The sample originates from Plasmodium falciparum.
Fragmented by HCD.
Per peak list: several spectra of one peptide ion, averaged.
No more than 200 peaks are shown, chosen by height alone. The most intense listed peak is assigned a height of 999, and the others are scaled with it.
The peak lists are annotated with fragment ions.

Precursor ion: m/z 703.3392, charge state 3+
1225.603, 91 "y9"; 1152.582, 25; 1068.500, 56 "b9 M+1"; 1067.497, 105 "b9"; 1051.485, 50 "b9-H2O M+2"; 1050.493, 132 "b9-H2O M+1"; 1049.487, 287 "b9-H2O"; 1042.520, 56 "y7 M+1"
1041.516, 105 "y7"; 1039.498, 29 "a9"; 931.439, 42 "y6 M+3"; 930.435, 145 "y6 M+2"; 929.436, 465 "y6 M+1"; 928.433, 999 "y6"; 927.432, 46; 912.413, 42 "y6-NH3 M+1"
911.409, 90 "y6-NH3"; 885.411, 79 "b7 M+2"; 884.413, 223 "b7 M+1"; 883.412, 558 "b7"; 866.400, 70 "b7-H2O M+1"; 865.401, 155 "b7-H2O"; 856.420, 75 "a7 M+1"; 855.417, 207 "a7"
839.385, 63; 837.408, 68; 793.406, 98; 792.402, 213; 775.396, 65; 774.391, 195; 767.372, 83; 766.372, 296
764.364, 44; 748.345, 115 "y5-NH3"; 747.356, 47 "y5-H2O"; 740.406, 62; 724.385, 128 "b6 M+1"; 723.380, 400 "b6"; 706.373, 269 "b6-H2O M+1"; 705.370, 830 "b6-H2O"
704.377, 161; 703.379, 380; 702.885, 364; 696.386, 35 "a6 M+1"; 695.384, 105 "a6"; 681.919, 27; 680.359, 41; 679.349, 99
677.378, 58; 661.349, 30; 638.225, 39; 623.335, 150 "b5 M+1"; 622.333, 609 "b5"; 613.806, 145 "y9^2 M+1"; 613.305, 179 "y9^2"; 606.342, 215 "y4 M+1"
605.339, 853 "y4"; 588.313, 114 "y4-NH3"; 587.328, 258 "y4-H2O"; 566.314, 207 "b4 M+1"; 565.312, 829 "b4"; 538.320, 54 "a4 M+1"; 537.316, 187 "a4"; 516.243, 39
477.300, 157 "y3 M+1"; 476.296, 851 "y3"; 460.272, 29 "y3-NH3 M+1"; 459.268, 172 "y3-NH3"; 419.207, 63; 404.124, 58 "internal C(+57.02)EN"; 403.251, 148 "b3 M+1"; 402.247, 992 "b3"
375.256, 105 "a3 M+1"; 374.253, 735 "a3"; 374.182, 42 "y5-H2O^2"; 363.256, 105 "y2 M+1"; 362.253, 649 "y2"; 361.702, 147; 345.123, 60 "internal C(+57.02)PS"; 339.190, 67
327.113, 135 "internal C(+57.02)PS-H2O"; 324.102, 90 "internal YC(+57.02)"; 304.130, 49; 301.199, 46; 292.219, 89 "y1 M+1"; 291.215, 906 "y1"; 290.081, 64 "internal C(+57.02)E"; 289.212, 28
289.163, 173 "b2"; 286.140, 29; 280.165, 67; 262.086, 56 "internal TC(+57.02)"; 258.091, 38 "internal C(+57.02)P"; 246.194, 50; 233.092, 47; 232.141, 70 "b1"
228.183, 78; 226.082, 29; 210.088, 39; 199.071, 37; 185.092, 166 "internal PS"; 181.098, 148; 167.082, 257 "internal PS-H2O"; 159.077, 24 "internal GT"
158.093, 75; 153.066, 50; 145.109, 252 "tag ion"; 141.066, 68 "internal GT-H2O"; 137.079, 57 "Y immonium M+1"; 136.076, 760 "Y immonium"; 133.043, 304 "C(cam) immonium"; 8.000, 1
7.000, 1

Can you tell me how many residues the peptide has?
16 residues.

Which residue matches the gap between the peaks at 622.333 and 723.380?
With a residue mass of 101.048, threonine (T) matches the gap of 101.047.

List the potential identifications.
(+144.10)-SGIYGTC(+57.02)PSIYC(+57.02)ENAK(+144.10) (prob. 99%)

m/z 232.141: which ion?
The peak at m/z 232.141 is assigned to b1, which represents the first residue (S), charge 1+.

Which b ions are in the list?
b1, b2, b3, b4, b5, b6, b7 and b9.